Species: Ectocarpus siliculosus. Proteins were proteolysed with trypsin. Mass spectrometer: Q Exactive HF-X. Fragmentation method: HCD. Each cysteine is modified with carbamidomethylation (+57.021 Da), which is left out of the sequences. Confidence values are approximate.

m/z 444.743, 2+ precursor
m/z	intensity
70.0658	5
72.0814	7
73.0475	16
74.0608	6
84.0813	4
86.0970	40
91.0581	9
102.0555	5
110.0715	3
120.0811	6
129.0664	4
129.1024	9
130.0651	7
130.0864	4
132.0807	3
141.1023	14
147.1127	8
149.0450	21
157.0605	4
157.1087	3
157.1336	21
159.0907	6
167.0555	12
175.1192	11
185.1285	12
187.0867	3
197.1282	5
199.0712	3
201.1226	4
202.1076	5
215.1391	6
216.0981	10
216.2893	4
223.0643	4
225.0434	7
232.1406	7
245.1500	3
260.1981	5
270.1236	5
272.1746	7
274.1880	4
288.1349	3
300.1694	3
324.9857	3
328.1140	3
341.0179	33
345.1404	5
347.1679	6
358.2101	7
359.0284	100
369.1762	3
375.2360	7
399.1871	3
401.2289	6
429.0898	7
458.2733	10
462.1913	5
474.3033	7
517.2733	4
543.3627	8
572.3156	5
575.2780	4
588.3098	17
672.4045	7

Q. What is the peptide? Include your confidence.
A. EGDIVTVR - 98%

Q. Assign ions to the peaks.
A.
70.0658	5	?
72.0814	7	imm V
73.0475	16	?
74.0608	6	imm T
84.0813	4	?
86.0970	40	imm L/I
91.0581	9	?
102.0555	5	a1
110.0715	3	?
120.0811	6	?
129.0664	4	?
129.1024	9	?
130.0651	7	?
130.0864	4	?
132.0807	3	?
141.1023	14	?
147.1127	8	?
149.0450	21	?
157.0605	4	?
157.1087	3	y1-H2O
157.1336	21	?
159.0907	6	?
167.0555	12	?
175.1192	11	y1
185.1285	12	?
187.0867	3	?
197.1282	5	?
199.0712	3	?
201.1226	4	?
202.1076	5	?
215.1391	6	?
216.0981	10	?
216.2893	4	?
223.0643	4	?
225.0434	7	?
232.1406	7	?
245.1500	3	?
260.1981	5	?
270.1236	5	?
272.1746	7	?
274.1880	4	y2
288.1349	3	?
300.1694	3	?
324.9857	3	?
328.1140	3	?
341.0179	33	?
345.1404	5	?
347.1679	6	?
358.2101	7	y3-NH3
359.0284	100	?
369.1762	3	?
375.2360	7	y3
399.1871	3	?
401.2289	6	?
429.0898	7	?
458.2733	10	?
462.1913	5	?
474.3033	7	y4
517.2733	4	?
543.3627	8	?
572.3156	5	?
575.2780	4	?
588.3098	17	?
672.4045	7	?

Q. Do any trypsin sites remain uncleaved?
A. No site was missed.

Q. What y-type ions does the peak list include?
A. y1, y2, y3 and y4.